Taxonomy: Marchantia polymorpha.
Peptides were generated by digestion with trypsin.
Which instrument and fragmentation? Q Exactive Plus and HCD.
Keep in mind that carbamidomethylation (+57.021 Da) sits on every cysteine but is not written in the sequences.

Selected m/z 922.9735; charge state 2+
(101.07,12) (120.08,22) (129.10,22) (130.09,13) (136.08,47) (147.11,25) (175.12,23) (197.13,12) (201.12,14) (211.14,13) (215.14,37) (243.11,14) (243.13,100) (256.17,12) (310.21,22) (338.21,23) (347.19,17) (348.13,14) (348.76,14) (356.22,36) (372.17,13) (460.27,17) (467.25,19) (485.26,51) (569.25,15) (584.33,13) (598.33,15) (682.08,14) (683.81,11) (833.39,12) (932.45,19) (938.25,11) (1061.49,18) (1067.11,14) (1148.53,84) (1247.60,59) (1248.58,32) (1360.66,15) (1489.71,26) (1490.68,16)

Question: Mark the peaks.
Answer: 147.11: y1, 347.19: y3, 460.27: y4, 833.39: y7, 932.45: y8, 1061.49: y9, 1148.53: y10, 1247.60: y11, 1360.66: y12, 1489.71: y13, 243.13: b2, 356.22: b3, 485.26: b4, 598.33: b5, 129.10: y1-H2O, 130.09: y1-NH3, 338.21: b3-H2O, 467.25: b4-H2O, 215.14: a2

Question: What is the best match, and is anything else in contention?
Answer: ELIEIVSEVDEELAEK
Estimated probability: 0.99

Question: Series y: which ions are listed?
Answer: y1, y3, y4, y7, y8, y9, y10, y11, y12 and y13.

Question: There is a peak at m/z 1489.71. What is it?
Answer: The m/z 1489.71 peak is y13, meaning the last 13 residues (EIVSEVDEELAEK), charge 1+.